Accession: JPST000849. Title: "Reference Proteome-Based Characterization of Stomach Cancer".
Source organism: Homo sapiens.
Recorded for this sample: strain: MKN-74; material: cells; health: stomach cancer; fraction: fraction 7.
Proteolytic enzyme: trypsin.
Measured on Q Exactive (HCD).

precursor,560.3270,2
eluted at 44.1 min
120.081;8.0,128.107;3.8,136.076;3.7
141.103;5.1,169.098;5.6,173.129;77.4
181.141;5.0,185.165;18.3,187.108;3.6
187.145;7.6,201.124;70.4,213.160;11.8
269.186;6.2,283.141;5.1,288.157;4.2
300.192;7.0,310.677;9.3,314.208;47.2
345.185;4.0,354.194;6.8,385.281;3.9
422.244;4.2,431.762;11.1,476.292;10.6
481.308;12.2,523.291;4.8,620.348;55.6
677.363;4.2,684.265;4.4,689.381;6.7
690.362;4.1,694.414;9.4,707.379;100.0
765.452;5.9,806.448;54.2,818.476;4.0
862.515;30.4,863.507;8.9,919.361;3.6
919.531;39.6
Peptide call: SILVSPTGPSR(+6.02)
Estimated probability: 0.99
Competing matches: none
Chemical formula: C42[13C]6H84N14O16 | Theoretical neutral mass: 1118.6391 Da
Identified fragments:
  169.098 int. VS-H2O
  173.129 a2
  181.141 y1
  185.165 int. LV-CO
  187.108 int. VS
  201.124 b2
  213.160 int. LV
  300.192 int. LVS
  310.677 y6++
  314.208 b3
  345.185 y7-H2O++
  354.194 y7++
  422.244 y4
  523.291 y5
  620.348 y6
  707.379 y7
  806.448 y8
  919.531 y9